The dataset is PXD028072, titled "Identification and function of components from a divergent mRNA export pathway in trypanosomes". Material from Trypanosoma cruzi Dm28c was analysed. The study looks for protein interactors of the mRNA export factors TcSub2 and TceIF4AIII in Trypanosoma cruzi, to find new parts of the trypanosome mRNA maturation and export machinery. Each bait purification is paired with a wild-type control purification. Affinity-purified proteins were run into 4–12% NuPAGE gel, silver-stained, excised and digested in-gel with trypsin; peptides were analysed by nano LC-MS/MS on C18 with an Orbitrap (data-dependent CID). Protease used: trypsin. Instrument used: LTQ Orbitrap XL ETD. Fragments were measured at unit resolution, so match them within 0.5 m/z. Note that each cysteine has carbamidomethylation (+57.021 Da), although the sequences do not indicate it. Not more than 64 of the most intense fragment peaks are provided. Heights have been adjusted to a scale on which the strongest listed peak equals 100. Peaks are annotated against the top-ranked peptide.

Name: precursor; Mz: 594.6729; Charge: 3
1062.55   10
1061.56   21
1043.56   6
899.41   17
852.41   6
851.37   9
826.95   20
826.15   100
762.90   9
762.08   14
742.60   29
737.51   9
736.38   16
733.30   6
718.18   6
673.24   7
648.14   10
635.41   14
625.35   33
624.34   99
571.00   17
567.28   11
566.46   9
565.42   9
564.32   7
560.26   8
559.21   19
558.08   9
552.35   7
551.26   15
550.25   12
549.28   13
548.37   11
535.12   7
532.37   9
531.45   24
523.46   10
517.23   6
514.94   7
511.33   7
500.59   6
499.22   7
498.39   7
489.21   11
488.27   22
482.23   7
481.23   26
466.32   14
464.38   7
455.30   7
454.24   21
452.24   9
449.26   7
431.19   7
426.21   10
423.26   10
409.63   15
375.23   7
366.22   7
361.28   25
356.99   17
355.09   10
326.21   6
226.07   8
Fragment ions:
| m/z | ion |
|---|---|
| 375.23 | y3 |
| 488.27 | y4 |
| 635.41 | y5 |
| 736.38 | y6 |
| 851.37 | y7 |
| 426.21 | y7^2 |
| 1061.56 | y9 |
| 531.45 | y9^2 |
| 742.60 | y13^2 |
| 511.33 | b5 |
| 624.34 | b6 |
| 361.28 | b7^2 |
| 409.63 | b8^2 |
| 466.32 | b9^2 |
| 648.14 | b12^2 |
| 762.08 | b14^2 |
| 826.15 | b15^2 |
| 551.26 | b15^3 |
| 1043.56 | y9-H2O |
| 514.94 | b10-H2O^2 |
| 565.42 | b11-H2O^2 |
| 625.35 | b6+i |
| 737.51 | y6+i |
| 852.41 | y7+i |
| 1062.55 | y9+i |
Candidate: GLKPDIPPLDTFLDKL
Est. probability: 99%
Next best: n/a
Modifications: none; Molecular formula: C84H136N18O24; Precursor error: -0.3 ppm; Share of listed intensity explained: 57%; Bond coverage: 12 of 15; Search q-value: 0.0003; Measured neutral mass: 1780.997 Da